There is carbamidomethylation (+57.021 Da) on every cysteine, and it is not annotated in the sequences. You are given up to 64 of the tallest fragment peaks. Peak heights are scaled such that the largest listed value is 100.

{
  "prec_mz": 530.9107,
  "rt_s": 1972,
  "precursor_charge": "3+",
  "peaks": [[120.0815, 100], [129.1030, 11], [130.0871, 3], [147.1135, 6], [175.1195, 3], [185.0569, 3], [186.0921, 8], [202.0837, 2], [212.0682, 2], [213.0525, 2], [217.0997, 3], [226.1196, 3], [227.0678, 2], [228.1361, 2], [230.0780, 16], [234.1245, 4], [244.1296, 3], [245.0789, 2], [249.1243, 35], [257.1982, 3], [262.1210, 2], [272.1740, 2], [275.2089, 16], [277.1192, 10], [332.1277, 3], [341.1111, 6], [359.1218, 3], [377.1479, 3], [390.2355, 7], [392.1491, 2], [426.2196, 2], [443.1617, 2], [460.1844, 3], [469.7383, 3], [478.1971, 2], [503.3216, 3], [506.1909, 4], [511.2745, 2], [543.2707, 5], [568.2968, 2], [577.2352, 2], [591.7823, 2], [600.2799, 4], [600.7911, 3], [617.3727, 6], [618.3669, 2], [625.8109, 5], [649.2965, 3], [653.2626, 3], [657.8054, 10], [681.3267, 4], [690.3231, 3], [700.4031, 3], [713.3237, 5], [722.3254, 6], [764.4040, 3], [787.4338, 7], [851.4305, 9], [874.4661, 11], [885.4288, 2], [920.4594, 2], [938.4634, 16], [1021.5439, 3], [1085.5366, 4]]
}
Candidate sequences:
1. FEDNFSSM[Oxidation]NLDKK | 99%
Mods: oxidation on M8; Theoretical neutral mass: 1589.7032 Da; Precursor error: +4.5 ppm; Matched intensity: 86%; Backbone bonds with an ion: 12 of 12; Protein: Inositol polyphosphate 5-phosphatase OCRL (OCRL, Q01968); Organism: Homo sapiens; Observed mass: 1589.710 Da; Residues the ladder does not order: none
Peak annotations: 120.0815 F immonium, 249.1243 a2, 275.2089 y2, 230.0780 internal-DN, 938.4634 y8, 874.4661 y8-CH4SO, 129.1030 y1-H2O, 657.8054 y11²⁺, 277.1192 b2, 851.4305 y7, 787.4338 y7-CH4SO, 390.2355 y3, 147.1135 y1, 341.1111 internal-EDN-H2O, 617.3727 y5, 722.3254 y12²⁺, 625.8109 y11-CH4SO²⁺, 543.2707 y9²⁺, 713.3237 y12-H2O²⁺, 234.1245 internal-NF-CO, 506.1909 b4, 1085.5366 y9, 700.4031 y6-CH4SO, 469.7383 y8²⁺, 377.1479 internal-DNF, 503.3216 y4, 649.2965 y11-NH3²⁺, 130.0871 y1-NH3, 764.4040 y6, 257.1982 y2-H2O, 359.1218 internal-EDN, 244.1296 internal-DK, 653.2626 b5, 392.1491 b3, 227.0678 internal-ED-H2O, 202.0837 internal-DN-CO, 511.2745 y9-CH4SO²⁺, 426.2196 y7²⁺, 245.0789 internal-ED, 591.7823 y10-NH3²⁺, 262.1210 internal-NF, 478.1971 a4, 228.1361 internal-NL, 920.4594 y8-H2O

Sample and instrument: The material is from Homo sapiens. Ion dissociation was performed by HCD.